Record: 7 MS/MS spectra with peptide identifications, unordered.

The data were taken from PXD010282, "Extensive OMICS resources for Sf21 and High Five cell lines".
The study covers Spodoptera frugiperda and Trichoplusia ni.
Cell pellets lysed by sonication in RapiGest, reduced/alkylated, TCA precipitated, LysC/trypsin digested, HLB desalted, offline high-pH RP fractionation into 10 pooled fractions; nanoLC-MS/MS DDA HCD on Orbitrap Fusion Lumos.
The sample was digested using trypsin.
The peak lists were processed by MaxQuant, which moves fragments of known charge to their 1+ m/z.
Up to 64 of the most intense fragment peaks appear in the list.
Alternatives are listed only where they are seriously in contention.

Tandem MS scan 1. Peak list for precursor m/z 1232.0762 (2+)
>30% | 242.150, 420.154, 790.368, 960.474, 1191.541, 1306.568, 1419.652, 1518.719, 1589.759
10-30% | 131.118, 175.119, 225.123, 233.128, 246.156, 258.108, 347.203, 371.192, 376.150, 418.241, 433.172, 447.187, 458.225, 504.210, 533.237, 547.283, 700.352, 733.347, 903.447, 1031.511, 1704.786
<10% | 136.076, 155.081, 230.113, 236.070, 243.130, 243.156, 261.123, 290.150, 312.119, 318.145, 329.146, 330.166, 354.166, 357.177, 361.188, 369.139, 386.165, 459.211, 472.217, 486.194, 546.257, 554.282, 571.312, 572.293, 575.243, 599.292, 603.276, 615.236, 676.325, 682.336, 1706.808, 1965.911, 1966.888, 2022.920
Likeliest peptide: LQEAGPYDAVLDC[Carbamidomethyl]AGLGGEEATAR
Assignment confidence: secure, 99%
Share of listed intensity explained: 76% | Order not fixed by the main ion series: L1-Q2, A4-Y7
Explained peaks: immonium Y = 136.08; int. GP = 155.08; y1 = 175.12; b2-17 = 225.12; int. QE-28 = 230.11; int. PY-28 = 233.13; b2 = 242.15; y2 = 246.16; int. QE = 258.11; int. PY = 261.12; int. GPY = 318.15; int. QEA = 329.15; y3 = 347.20; b3-17 = 354.17; int. LGGE = 357.18; b3 = 371.19; int. PYD = 376.15; int. QEAG = 386.17; y4 = 418.24; int. GPYD = 433.17; int. PYDA = 447.19; int. PYDAV = 546.26; y5 = 547.28; y6 = 676.33; y7 = 733.35; y8 = 790.37; y9 = 903.45; y10 = 960.47; y11 = 1031.51; y12 = 1191.54; y13 = 1306.57; y14 = 1419.65; y15 = 1518.72; y16 = 1589.76; y17 = 1704.79

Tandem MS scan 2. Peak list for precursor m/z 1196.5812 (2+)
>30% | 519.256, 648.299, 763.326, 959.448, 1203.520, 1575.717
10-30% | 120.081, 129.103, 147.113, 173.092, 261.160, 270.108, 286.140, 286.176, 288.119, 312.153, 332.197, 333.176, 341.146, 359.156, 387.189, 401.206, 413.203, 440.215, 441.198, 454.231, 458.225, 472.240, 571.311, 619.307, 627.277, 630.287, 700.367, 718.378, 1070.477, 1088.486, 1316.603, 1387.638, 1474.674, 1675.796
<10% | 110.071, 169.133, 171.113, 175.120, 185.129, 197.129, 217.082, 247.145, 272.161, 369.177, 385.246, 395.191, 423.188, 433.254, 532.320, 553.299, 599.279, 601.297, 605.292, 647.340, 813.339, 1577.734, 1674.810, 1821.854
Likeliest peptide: VADTALFVTSALDEPVDEWGEK
Assignment confidence: secure, 99%
Share of listed intensity explained: 82% | Order not fixed by the main ion series: V1-A2, P15-V16, G20-E21
Explained peaks: immonium F = 120.08; y1-18 = 129.10; y1 = 147.11; int. PV-28 = 169.13; b2 = 171.11; int. TA = 173.09; int. AL = 185.13; int. PV = 197.13; int. DT = 217.08; int. FV = 247.15; int. LF = 261.16; int. ADT-18 = 270.11; int. SAL = 272.16; b3 = 286.14; int. TAL = 286.18; int. ADT = 288.12; int. PVD = 312.15; int. ALF = 332.20; y3 = 333.18; int. ADTA = 359.16; b4-18 = 369.18; b4 = 387.19; int. DTAL = 401.21; b5-18 = 440.22; int. DEPV = 441.20; b5 = 458.23; y4 = 519.26; b6-18 = 553.30; b6 = 571.31; int. PVDEW = 627.28; y5-18 = 630.29; y5 = 648.30; b7-18 = 700.37; b7 = 718.38; y6 = 763.33; y8 = 959.45; y9-18 = 1070.48; y9 = 1088.49; y10 = 1203.52; y11 = 1316.60; y12 = 1387.64; y13 = 1474.67; y14 = 1575.72; y16 = 1821.85

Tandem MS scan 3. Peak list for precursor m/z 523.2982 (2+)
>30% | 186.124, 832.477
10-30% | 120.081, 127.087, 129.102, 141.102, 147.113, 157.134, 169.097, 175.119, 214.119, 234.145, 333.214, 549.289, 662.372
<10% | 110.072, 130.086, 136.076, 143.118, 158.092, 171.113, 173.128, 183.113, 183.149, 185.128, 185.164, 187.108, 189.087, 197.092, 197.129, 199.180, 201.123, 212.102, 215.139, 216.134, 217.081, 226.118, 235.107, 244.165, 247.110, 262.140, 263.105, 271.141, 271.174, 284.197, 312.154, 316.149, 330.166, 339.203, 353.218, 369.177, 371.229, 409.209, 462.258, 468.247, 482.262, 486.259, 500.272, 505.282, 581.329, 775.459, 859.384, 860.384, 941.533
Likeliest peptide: NVGLLSEVSK
Assignment confidence: secure, 99%
Share of listed intensity explained: 64% | Order not fixed by the main ion series: N1-V2
Explained peaks: y1-18 = 129.10; y1-17 = 130.09; int. GL-28 = 143.12; y1 = 147.11; int. VS-18 = 169.10; int. GL = 171.11; int. LS-28 = 173.13; int. LS-18 = 183.11; a2 = 186.12; int. VS = 187.11; int. SE-28 = 189.09; b2-17 = 197.09; int. LS = 201.12; b2 = 214.12; y2-18 = 216.13; int. SE = 217.08; y2 = 234.15; b3 = 271.14; int. GLL = 284.20; int. LSE-18 = 312.15; int. SEV = 316.15; int. LSE = 330.17; y3 = 333.21; int. GLLS = 371.23; y4 = 462.26; y5 = 549.29; y6 = 662.37; y7 = 775.46; y8 = 832.48

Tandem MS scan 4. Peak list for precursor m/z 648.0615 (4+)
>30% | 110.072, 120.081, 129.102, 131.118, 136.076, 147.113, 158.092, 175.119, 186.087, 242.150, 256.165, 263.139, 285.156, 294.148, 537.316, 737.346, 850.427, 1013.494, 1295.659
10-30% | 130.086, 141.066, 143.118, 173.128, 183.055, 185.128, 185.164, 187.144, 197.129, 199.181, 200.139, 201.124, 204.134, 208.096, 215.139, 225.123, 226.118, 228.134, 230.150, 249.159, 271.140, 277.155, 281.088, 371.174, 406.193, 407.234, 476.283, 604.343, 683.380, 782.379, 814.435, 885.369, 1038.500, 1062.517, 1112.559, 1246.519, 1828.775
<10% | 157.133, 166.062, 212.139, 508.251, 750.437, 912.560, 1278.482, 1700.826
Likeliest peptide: LQGDANNLHGFEVDQHMYLLM[Oxidation]K
Assignment confidence: probable, 90%
Share of listed intensity explained: 31% | Protein match: DNA-directed RNA polymerases I, II, and III subunit RPABC3 (LOC118278587, A0A9R0DHL3) | Taxon: Spodoptera frugiperda | Order not fixed by the main ion series: L1-Q2, G3-M17, Y18-L19
Explained peaks: immonium H = 110.07; immonium F = 120.08; y1-18 = 129.10; y1-17 = 130.09; immonium Y = 136.08; y1 = 147.11; b2-17 = 225.12; y2-64 = 230.15; b2 = 242.15; y2 = 294.15; y3 = 407.23; y5 = 683.38; y8-17 = 1062.52

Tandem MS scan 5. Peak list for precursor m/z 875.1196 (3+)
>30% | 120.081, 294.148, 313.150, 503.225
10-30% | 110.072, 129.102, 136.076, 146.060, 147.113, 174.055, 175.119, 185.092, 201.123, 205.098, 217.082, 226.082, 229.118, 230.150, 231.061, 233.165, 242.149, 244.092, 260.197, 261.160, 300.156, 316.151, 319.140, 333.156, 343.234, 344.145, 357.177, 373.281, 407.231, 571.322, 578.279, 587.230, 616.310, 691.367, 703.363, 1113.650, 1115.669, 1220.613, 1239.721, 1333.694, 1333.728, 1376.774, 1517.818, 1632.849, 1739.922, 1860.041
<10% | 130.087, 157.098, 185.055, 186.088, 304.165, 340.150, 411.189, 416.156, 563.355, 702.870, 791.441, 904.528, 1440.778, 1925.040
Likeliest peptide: DDIQDIAIGEIHGILHEYAIIM[Oxidation]K
Assignment confidence: probable, 90%
Share of listed intensity explained: 27% | Order not fixed by the main ion series: Q4-D5, I6-I8, G9-I11, H12-I20
Explained peaks: immonium H = 110.07; y1-18 = 129.10; y1-17 = 130.09; immonium Y = 136.08; y1 = 147.11; y2-64 = 230.15; b2 = 231.06; y2 = 294.15; a3 = 316.15; y3-64 = 343.23; b3 = 344.15; y3 = 407.23; b5 = 587.23; y12-64 = 1376.77; y12 = 1440.78; y15 = 1739.92; y17-64 = 1860.04

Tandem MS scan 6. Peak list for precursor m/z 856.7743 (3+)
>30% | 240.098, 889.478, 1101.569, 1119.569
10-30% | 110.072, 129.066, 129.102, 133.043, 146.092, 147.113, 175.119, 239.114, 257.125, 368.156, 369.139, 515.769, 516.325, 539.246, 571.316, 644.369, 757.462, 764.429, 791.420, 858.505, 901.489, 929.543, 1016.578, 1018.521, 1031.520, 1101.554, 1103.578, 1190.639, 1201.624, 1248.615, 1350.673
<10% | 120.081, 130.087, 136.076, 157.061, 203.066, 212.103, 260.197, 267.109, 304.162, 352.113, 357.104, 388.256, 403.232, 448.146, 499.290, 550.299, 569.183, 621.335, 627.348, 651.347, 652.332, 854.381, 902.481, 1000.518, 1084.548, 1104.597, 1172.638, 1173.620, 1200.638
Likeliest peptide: QQELGLLHEAVC[Carbamidomethyl]SSSATLQQQLK
Assignment confidence: secure, 99%
Share of listed intensity explained: 54% | Order not fixed by the main ion series: E3-V11
Explained peaks: immonium H = 110.07; y1-18 = 129.10; y1-17 = 130.09; immonium C(cam) = 133.04; y1 = 147.11; b2-18 = 239.11; b2-17 = 240.10; b2 = 257.13; y2 = 260.20; int. HE = 267.11; b3-18 = 368.16; b3-17 = 369.14; y3 = 388.26; y4-17 = 499.29; b9-18^2+ = 515.77; b5-17 = 539.25; y5-17 = 627.35; y5 = 644.37; b6-18 = 651.35; b6-17 = 652.33; y6 = 757.46; b7-18 = 764.43; y7 = 858.51; b8-18 = 901.49; b8-17 = 902.48; y8 = 929.54; y9 = 1016.58; b9-17 = 1031.52; b10-18 = 1101.57; y11-18 = 1172.64; y11-17 = 1173.62; y11 = 1190.64; b11-18 = 1200.64; b11-17 = 1201.62; y12 = 1350.67

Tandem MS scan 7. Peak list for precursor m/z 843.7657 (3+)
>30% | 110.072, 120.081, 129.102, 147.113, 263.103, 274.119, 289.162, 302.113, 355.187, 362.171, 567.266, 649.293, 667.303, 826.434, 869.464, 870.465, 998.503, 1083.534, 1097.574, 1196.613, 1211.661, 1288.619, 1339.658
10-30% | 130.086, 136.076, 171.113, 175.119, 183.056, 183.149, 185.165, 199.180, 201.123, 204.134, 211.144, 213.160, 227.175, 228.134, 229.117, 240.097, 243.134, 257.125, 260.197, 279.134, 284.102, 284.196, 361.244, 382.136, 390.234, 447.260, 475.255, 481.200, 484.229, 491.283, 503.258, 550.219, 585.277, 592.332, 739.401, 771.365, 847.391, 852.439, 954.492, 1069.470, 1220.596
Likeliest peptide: DEHVSVPTVQQLLEQSFTTSGVK
Assignment confidence: secure, 99%
Share of listed intensity explained: 33% | Order not fixed by the main ion series: D1-H3, S5-V6, P7-Q11, S20-V22
Explained peaks: immonium H = 110.07; immonium F = 120.08; y1-18 = 129.10; y1-17 = 130.09; y1 = 147.11; b3 = 382.14; y4 = 390.23; b4 = 481.20; y5 = 491.28; b5-18 = 550.22; y6 = 592.33; b6-18 = 649.29; b6 = 667.30; y7 = 739.40; y8 = 826.43; b8-18 = 847.39; b15^2+ = 852.44; y9 = 954.49; y10 = 1083.53; y11 = 1196.61; b11 = 1220.60